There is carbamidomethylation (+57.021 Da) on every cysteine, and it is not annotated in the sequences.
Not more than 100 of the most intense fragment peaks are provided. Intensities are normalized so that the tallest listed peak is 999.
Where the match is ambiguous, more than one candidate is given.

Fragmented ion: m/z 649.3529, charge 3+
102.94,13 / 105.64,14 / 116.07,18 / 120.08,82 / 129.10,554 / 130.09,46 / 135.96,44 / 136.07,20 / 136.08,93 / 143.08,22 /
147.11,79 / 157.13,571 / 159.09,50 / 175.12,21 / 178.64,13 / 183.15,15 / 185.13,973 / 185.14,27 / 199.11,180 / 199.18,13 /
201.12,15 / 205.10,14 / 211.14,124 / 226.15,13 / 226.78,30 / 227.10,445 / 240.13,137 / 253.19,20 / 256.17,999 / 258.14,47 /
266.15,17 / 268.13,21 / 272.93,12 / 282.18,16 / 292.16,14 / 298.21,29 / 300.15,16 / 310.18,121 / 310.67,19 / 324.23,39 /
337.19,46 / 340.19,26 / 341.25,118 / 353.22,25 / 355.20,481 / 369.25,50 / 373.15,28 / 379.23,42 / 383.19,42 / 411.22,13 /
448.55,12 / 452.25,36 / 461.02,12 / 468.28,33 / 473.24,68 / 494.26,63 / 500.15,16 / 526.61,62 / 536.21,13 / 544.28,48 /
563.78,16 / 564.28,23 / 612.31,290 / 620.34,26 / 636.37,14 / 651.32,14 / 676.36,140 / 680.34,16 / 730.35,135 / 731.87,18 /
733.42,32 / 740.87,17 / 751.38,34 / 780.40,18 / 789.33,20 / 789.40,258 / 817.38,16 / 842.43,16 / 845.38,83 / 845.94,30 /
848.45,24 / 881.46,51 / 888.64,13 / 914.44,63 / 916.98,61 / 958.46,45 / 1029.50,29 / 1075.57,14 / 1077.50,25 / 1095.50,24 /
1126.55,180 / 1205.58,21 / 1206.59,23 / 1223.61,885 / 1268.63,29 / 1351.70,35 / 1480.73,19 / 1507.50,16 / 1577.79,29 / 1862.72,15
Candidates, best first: {"LAALPEKPPAIDWAYYK": "99%"}
Modified residues: none
Formula: C95H140N20O24
Calculated mass: 1945.0349 Da
Precursor error: +1.0 ppm
Bond coverage: 16 of 16
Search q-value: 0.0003
Residues the ladder does not order: none
Annotation: 129.10 -> y(1)-H2O, 130.09 -> y(1)-NH3, 136.08 -> imm(Y), 143.08 -> internal-AA, 147.11 -> y(1), 157.13 -> a(2), 159.09 -> imm(W), 183.15 -> internal-LP-CO, 185.13 -> b(2), 199.11 -> internal-PE-CO, 211.14 -> internal-LP, 226.15 -> internal-KP, 227.10 -> internal-PE, 240.13 -> internal-EK-H2O, 256.17 -> b(3), 258.14 -> internal-EK, 266.15 -> internal-PPA, 282.18 -> internal-ALP, 292.16 -> y(2)-H2O, 300.15 -> internal-AID, 310.18 -> y(2), 337.19 -> internal-PEK-H2O, 340.19 -> internal-LPE, 341.25 -> a(4), 353.22 -> b(7)-H2O++, 355.20 -> internal-PEK, 369.25 -> b(4), 373.15 -> internal-DWA, 379.23 -> internal-PPAI, 411.22 -> internal-ALPE, 452.25 -> internal-PEKP, 468.28 -> internal-LPEK, 473.24 -> y(3), 494.26 -> internal-PPAID, 536.21 -> internal-DWAY, 544.28 -> y(4), 563.78 -> y(9)++, 612.31 -> y(10)++, 620.34 -> internal-PEKPPA, 676.36 -> y(11)++, 680.34 -> internal-PPAIDW, 730.35 -> y(5), 731.87 -> y(12)-H2O++, 740.87 -> y(12)++, 780.40 -> y(13)-H2O++, 789.40 -> y(13)++, 845.38 -> y(6), 845.94 -> y(14)++, 881.46 -> y(15)++, 916.98 -> y(16)++, 958.46 -> y(7), 1029.50 -> y(8), 1126.55 -> y(9), 1206.59 -> y(10)-NH3, 1223.61 -> y(10), 1351.70 -> y(11), 1577.79 -> y(13)

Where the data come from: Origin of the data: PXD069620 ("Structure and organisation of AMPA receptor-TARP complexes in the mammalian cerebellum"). Biological source: Sus scrofa domesticus. Conditions of this sample: material: cerebellar synaptosome AMPA receptor complexes; treatment: GluA4 nanobody (Nb74) pull-down. Enzyme used for proteolysis: trypsin. Data were collected with HCD fragmentation on Q Exactive Plus.